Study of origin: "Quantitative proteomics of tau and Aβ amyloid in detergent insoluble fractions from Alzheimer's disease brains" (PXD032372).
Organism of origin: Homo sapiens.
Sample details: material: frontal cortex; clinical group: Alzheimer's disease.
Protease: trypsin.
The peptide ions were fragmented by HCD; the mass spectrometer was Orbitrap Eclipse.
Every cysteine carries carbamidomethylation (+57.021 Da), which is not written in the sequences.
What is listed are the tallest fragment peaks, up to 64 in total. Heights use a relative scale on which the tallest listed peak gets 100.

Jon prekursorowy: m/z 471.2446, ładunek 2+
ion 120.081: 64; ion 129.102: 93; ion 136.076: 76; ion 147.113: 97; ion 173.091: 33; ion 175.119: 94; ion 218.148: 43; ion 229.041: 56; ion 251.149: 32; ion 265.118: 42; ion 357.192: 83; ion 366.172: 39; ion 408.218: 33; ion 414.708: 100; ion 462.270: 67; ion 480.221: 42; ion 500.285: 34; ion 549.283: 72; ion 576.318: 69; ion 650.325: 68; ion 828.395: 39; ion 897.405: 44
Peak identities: 120.081 (imm(F)); 129.102 (y1-H2O); 147.113 (y1); 218.148 (y2); 357.192 (y6++); 366.172 (b3); 414.708 (y7++); 462.270 (y4); 480.221 (b4); 576.318 (y5); 828.395 (y7)
What it could be:
1. IDHNPFAK: confident, 99%
Modifications: none; Formula: C43H64N12O12; Calculated monoisotopic mass: 940.4767 Da; Precursor error: -2.1 ppm; Share of listed intensity explained: 56%; Backbone bonds with an ion: 6 of 7; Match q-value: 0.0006; Residues whose order the peaks leave open: P5-F6